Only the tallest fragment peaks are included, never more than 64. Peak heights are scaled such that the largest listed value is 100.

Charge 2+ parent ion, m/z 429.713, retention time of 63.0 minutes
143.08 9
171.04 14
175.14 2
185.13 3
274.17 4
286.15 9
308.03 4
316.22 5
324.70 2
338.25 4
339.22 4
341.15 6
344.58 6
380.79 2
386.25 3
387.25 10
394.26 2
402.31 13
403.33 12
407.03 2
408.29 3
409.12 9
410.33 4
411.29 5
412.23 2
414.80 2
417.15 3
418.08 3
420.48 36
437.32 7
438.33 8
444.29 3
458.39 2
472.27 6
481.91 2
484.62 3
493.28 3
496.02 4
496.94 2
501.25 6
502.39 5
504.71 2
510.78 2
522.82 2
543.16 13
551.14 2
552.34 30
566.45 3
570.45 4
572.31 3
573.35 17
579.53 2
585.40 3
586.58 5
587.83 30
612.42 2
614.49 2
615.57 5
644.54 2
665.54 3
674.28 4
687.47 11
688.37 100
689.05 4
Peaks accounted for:
185.13 y1 +R[Label:13C(6)15N(4)]
316.22 y2 +M
387.25 y3 +A
573.35 y4 +W
688.37 y5 +D
171.04 b2 +AV
286.15 b3 +D
472.27 b4 +W
543.16 b5 +A
674.28 b6 +M
143.08 a2
444.29 a4
420.48 precursor-H2O(2+)
First choice: AVDWAMR[Label:13C(6)15N(4)], 0.99
Modified residues: a heavy SILAC label on R7 | Monoisotopic mass: 857.4093 Da | Bonds covered: 5 of 6 | From protein: Aspartyl/glutamyl-tRNA(Asn/Gln) amidotransferase subunit B (gatB, A6QIC7) | Location: 55-61 | Neutral mass: 857.411 Da | Order not fixed by the main ion series: A1-V2

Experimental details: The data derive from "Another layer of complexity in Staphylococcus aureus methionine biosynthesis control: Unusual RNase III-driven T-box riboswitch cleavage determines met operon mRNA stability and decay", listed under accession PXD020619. The sample comes from Staphylococcus aureus subsp. aureus str. Newman. Proteins were digested with trypsin. Which fragmentation method? CID. Fragment tolerance: 0.5 m/z.